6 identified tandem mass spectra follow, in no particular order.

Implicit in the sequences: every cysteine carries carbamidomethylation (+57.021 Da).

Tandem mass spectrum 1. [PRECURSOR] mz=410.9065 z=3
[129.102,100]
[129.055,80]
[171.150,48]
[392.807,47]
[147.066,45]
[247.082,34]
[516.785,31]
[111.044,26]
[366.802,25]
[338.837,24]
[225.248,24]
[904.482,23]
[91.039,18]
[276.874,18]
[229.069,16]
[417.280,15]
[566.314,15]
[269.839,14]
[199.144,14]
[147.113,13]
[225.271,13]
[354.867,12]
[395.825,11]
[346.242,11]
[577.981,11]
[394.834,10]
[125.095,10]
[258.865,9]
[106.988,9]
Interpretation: VVKEQTEAAKK [99%]
Backbone bonds with an ion: 6 of 10
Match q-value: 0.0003
Explained peaks: y1 = 147.11; y3 = 346.24; y4 = 417.28; y8 = 904.48; y9^2 = 516.79; y10^2 = 566.31; b2 = 199.14; y1-H2O = 129.10; a2 = 171.15

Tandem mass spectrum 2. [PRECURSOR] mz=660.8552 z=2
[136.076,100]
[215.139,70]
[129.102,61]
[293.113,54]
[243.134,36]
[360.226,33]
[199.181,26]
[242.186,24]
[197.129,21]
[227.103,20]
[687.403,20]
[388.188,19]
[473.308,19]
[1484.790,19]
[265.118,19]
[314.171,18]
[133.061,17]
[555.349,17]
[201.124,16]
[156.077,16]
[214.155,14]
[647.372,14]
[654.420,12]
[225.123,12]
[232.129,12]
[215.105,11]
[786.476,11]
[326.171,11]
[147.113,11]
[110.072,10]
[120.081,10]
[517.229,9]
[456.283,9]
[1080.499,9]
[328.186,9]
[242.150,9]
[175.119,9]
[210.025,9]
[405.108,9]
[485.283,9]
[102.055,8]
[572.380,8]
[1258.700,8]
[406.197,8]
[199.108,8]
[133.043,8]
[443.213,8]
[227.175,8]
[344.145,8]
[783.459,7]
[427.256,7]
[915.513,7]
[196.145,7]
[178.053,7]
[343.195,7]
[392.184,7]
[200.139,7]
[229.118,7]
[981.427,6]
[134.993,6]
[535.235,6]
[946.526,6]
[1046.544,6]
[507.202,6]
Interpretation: VKCM(ox)LAEPKTK [90%]
Backbone bonds with an ion: 3 of 10
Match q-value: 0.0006
Explained peaks: y1 = 147.11; y4 = 473.31; y7 = 786.48; b4 = 535.24; y1-H2O = 129.10; y4-NH3 = 456.28; y8-H2O = 915.51; b4-H2O = 517.23; imm E = 102.06; imm C(cam) = 133.04

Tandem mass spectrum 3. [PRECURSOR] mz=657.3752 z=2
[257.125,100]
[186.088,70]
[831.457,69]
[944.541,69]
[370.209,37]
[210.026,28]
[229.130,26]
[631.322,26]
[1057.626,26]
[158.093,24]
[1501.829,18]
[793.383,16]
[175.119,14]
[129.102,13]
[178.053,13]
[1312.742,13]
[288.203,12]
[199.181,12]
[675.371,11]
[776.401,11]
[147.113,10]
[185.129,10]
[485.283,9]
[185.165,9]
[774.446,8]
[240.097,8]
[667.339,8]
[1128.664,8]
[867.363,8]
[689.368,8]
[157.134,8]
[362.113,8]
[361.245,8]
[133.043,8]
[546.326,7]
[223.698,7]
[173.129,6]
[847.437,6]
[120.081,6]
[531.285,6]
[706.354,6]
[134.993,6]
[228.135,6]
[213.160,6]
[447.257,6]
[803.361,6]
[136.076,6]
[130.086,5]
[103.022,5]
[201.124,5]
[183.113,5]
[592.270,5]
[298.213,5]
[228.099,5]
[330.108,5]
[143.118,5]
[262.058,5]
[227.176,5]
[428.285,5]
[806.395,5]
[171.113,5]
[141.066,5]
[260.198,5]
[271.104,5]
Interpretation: NAAIIGVENATLK [99%]
Backbone bonds with an ion: 9 of 12
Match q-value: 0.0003
Explained peaks: y1 = 147.11; y2 = 260.20; y3 = 361.25; y5 = 546.33; y6 = 675.37; y8 = 831.46; y9 = 944.54; y10 = 1057.63; y11 = 1128.66; b2 = 186.09; b3 = 257.13; b4 = 370.21; y1-H2O = 129.10; y1-NH3 = 130.09; b3-NH3 = 240.10; a2 = 158.09; a3 = 229.13; int(IG-CO) = 143.12; int(AI-CO) = 157.13; int(IG) = 171.11; int(AI) = 185.13; int(II-CO) = 199.18; int(II) = 227.18; int(AII) = 298.21

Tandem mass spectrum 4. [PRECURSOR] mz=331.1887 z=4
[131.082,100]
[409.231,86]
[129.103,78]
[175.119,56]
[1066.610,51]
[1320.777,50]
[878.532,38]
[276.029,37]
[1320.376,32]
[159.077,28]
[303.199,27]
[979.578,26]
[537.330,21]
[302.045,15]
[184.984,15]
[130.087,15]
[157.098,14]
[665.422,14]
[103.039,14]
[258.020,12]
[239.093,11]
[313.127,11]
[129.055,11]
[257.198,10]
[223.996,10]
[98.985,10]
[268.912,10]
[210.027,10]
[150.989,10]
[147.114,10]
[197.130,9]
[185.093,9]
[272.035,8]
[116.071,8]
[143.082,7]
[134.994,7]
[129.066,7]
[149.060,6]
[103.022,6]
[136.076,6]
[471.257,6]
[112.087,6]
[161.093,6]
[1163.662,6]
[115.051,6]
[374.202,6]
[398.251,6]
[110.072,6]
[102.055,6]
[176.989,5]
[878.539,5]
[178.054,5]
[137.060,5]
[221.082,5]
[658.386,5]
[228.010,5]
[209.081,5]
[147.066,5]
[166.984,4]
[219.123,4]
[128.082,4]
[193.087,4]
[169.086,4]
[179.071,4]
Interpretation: SAPSTGGVKKPHR [99%]
Backbone bonds with an ion: 8 of 12
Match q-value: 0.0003
Explained peaks: y1 = 175.12; y3 = 409.23; y4 = 537.33; y5 = 665.42; y8 = 878.53; y9 = 979.58; y10 = 1066.61; y11 = 1163.66; b2 = 159.08; a2 = 131.08; int(GG) = 115.05; int(GV-CO) = 129.10; int(GV) = 157.10; int(PS) = 185.09; int(KK) = 257.20; imm H = 110.07; imm R-NH3 = 112.09

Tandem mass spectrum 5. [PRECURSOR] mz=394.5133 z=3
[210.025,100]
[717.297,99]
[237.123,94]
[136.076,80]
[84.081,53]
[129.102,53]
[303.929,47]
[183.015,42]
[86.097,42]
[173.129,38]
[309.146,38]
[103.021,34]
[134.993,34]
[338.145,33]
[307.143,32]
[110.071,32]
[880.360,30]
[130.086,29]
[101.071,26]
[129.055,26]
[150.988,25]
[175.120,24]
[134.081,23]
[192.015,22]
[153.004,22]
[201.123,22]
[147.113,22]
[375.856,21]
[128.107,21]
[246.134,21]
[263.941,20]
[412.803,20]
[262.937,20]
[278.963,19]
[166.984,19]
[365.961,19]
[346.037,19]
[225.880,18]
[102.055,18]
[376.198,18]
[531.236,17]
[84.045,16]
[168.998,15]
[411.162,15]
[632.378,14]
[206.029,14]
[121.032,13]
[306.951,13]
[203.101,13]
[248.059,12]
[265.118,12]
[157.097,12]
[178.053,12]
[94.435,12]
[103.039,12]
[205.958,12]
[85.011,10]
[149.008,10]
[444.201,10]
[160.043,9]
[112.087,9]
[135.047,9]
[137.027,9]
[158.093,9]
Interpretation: VTTYGESHCK [99%]
Backbone bonds with an ion: 7 of 9
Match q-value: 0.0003
Explained peaks: y1 = 147.11; y2 = 307.14; y3 = 444.20; y4 = 531.24; y6 = 717.30; y7 = 880.36; b2 = 201.12; y1-H2O = 129.10; y1-NH3 = 130.09; a2 = 173.13; int(GESH) = 411.16; imm E-H2O = 84.05; imm K-NH3 = 84.08; imm E = 102.06; imm H = 110.07; imm Y = 136.08

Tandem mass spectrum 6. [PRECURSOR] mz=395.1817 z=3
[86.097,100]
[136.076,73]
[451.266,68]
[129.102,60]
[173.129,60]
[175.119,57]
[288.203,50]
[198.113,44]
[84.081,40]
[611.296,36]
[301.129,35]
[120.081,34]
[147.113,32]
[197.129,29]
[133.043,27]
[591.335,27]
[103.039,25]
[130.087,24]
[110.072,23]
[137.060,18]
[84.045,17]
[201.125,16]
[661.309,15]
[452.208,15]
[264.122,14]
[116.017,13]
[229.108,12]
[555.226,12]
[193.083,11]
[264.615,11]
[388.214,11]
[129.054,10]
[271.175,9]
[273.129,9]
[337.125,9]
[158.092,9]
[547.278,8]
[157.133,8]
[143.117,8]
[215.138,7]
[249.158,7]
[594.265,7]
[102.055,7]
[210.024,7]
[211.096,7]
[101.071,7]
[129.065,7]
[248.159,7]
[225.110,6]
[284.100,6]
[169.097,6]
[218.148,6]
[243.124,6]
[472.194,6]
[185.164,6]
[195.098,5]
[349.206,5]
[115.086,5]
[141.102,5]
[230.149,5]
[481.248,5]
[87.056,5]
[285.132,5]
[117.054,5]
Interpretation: YHNGTCYLR [99%]
Backbone bonds with an ion: 6 of 8
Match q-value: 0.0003
Explained peaks: y1 = 175.12; y2 = 288.20; y3 = 451.27; y4 = 611.30; b2 = 301.13; b4 = 472.19; y1-NH3 = 158.09; y2-NH3 = 271.18; y4-NH3 = 594.27; b5-H2O = 555.23; imm L/I = 86.10; imm N = 87.06; imm H = 110.07; imm C(cam) = 133.04; imm Y = 136.08

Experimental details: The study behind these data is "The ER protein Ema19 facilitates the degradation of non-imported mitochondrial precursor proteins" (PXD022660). Species in the dataset: Chlamydomonas reinhardtii and Saccharomyces cerevisiae. Yeast grown in full glucose medium, glass-bead lysis, GFP-Trap pull-down, on-bead trypsin digest, C18 stage tips; 30 cm C18 column, 90 min gradient, Q Exactive HF, data-dependent top15 HCD. The proteins had been digested by trypsin. The mass spectrometer used for acquisition was Q Exactive HF. Note that fragments of known charge are reported as if singly charged.